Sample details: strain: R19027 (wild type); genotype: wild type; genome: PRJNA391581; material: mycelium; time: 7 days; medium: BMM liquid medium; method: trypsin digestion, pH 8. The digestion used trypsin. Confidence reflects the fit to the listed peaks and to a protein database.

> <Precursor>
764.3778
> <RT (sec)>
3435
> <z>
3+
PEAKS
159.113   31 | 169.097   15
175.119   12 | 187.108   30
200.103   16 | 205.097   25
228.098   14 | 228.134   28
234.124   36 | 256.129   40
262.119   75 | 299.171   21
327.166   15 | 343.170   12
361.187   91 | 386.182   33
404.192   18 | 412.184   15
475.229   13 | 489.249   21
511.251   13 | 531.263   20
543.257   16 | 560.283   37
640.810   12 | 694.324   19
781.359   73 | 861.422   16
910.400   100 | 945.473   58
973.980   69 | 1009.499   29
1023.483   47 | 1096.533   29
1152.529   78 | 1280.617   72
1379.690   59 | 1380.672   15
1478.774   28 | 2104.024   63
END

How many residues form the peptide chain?
Number of residues: 22.

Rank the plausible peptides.
* VSSAGPANEVVKEIESYNNGAR, secure

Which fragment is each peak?
910.400 y8, 1152.529 y10, 781.359 y7, 1280.617 y11, 973.980 y18^2, 1379.690 y12, 945.473 y17^2, 1023.483 y9, 256.129 b3-H2O, 159.113 a2, 187.108 b2, 1009.499 y19^2, 1096.533 y21^2, 1478.774 y13, 531.263 y5, 694.324 y6, 861.422 y15^2, 169.097 b2-H2O, 327.166 b4-H2O, 412.184 PANE internal, 511.251 PANEV internal, 640.810 y11^2, 175.119 y1

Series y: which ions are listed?
y1, y5, y6, y7, y8, y9, y10, y11, y12, y13, y15, y17, y18, y19 and y21.

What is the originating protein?
Putative tetrahydroxynaphthalene reductase (teh, A7DWM4), residues 44 to 65.